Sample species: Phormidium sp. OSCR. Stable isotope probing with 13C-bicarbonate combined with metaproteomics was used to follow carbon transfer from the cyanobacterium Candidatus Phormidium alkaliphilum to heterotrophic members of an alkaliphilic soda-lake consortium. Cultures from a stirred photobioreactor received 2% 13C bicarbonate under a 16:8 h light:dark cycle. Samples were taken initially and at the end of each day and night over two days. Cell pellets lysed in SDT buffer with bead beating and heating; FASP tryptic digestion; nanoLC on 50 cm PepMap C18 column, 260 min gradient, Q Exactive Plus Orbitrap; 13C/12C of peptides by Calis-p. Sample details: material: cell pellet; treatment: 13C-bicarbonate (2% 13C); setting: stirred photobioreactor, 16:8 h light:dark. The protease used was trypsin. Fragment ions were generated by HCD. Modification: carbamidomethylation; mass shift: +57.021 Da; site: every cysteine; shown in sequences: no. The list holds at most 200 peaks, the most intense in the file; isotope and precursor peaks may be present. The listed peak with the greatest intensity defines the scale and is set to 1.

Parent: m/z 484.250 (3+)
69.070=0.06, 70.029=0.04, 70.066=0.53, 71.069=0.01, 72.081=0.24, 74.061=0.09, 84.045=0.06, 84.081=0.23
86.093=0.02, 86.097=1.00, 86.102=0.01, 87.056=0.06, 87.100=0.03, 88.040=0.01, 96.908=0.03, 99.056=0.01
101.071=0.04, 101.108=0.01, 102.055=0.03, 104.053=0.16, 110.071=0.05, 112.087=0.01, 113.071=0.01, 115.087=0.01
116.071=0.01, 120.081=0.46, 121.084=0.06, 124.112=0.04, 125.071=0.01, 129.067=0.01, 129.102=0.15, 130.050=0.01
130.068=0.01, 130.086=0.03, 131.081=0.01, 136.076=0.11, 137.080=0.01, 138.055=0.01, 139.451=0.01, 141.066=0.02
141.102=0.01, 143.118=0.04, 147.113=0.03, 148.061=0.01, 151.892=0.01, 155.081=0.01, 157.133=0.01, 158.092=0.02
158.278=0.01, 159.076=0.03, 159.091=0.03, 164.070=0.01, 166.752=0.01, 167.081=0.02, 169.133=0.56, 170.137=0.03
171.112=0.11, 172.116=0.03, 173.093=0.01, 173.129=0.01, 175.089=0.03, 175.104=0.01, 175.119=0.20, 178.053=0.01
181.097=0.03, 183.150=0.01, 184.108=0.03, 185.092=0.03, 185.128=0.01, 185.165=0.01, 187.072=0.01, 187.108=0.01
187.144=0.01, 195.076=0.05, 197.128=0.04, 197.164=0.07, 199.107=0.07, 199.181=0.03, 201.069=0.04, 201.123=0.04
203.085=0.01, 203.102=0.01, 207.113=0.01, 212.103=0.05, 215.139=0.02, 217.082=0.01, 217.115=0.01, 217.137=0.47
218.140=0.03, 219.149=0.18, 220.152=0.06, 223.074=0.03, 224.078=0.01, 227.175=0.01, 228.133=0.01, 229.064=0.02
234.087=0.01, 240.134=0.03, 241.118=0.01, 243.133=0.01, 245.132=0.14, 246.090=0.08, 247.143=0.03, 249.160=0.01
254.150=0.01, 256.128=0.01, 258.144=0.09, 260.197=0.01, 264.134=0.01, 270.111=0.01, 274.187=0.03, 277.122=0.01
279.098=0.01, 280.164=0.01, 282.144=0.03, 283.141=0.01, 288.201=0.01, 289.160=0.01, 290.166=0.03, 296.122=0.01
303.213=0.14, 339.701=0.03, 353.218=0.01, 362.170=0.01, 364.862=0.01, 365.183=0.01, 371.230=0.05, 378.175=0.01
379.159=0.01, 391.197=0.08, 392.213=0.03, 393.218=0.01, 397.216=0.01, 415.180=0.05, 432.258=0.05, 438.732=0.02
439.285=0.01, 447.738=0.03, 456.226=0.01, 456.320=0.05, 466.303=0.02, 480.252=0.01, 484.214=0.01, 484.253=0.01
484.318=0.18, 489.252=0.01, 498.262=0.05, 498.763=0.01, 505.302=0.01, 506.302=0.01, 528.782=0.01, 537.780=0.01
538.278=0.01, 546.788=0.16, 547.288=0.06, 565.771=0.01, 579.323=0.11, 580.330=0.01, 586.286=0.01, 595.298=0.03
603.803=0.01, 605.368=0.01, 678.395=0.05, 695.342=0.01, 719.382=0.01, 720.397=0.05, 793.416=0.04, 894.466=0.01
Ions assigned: 86.097 -> L/I immonium | 70.066 -> P immonium | 217.137 -> a2 | 120.081 -> F immonium | 72.081 -> V immonium | 84.081 -> K-NH3 immonium | 175.119 -> y1 | 219.149 -> internal-VF-CO | 546.788 -> y9++ | 104.053 -> M immonium | 303.213 -> y2 | 245.132 -> b2 | 579.323 -> y4 | 171.112 -> internal-PT-CO | 74.061 -> T immonium | 258.144 -> internal-EK | 246.090 -> internal-MN | 199.107 -> internal-PT | 84.045 -> E-H2O immonium | 220.152 -> internal-VF-CO isotope | 121.084 -> F immonium isotope | 547.288 -> y9++ isotope | 87.056 -> N immonium | 415.180 -> internal-PTTD | 678.395 -> y5 | 432.258 -> y3 | 212.103 -> internal-NP | 498.262 -> y8++ | 793.416 -> y6 | 447.738 -> y7++ | 240.134 -> internal-EK-H2O | 218.140 -> a2 isotope | 102.055 -> E immonium | 87.100 -> L/I immonium isotope | 181.097 -> internal-PT-H2O | 184.108 -> internal-NP-CO | 595.298 -> y10-NH3++ | 247.143 -> internal-VF | 172.116 -> internal-PT-CO isotope | 339.701 -> y5++ | 290.166 -> y4++ | 185.092 -> internal-TT-H2O | 158.092 -> y1-NH3 | 438.732 -> y7-H2O++ | 484.253 -> prec+++ | 217.082 -> internal-TD | 362.170 -> internal-DVF | 364.862 -> y9+++ | 537.780 -> y9-H2O++ | 71.069 -> P immonium isotope | 112.087 -> R-NH3 immonium | 397.216 -> y6++ | 538.278 -> y9-H2O++ isotope | 894.466 -> y7 | 101.108 -> K immonium | 489.252 -> y8-H2O++ | 203.102 -> internal-TT | 603.803 -> y10++ | 580.330 -> y4 isotope | 498.763 -> y8++ isotope | 456.226 -> b4 | 88.040 -> D immonium
Match: IMNPTTDVFEKR
Chance of being right: 0.99
Calculated monoisotopic mass: 1449.7286 Da | Bonds covered: 10 of 11 | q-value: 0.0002 | Order not fixed by the main ion series: I1-M2